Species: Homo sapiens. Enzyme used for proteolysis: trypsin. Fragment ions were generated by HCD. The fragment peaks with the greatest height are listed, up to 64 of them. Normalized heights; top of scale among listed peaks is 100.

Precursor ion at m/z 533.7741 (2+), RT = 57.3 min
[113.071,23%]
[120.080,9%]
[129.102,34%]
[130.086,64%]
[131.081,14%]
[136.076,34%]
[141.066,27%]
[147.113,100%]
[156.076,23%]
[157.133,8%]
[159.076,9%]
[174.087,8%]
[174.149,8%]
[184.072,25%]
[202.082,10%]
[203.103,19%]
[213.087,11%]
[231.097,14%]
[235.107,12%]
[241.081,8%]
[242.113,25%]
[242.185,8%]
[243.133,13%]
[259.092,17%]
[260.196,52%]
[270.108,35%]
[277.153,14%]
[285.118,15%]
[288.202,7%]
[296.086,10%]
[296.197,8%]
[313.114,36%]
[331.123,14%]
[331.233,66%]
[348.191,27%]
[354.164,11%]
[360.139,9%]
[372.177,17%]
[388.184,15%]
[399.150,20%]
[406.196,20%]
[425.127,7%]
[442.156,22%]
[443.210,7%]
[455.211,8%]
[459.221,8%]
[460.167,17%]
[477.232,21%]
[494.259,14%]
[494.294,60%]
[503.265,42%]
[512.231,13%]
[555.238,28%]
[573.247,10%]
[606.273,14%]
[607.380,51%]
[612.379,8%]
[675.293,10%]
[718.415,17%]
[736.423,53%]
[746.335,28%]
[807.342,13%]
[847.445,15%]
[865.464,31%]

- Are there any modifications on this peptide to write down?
  Yes. To report: carbamylation on the N-terminus.

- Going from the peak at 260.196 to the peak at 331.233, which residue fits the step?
  That is a gap of 71.037, so it matches alanine (A) (residue mass 71.037).

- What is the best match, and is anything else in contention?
  [Carbamyl]-GTEELYAIK (0.99)

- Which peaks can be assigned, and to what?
  129.102 → y1-H2O
130.086 → y1-NH3
136.076 → immonium Y
147.113 → y1
174.087 → a2
184.072 → b2-H2O
202.082 → b2
203.103 → TE-CO internal
213.087 → TE-H2O internal
231.097 → TE internal
235.107 → YA internal
241.081 → EE-H2O internal
242.185 → y2-H2O
243.133 → EL internal
259.092 → EE internal
260.196 → y2
277.153 → LY internal
313.114 → b3-H2O
331.123 → b3
331.233 → y3
348.191 → LYA internal
354.164 → EEL-H2O internal
360.139 → TEE internal
372.177 → EEL internal
388.184 → ELY-H2O internal
406.196 → ELY internal
442.156 → b4-H2O
460.167 → b4
477.232 → ELYA internal
494.294 → y4
555.238 → b5-H2O
573.247 → b5
607.380 → y5
718.415 → y6-H2O
736.423 → y6
865.464 → y7

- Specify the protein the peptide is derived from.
  Protein kinase C alpha type (PRKCA, P17252), residues 360 to 368.

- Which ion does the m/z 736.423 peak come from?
  m/z 736.423 is labelled y6, which refers to the last 6 residues (ELYAIK), charge 1+.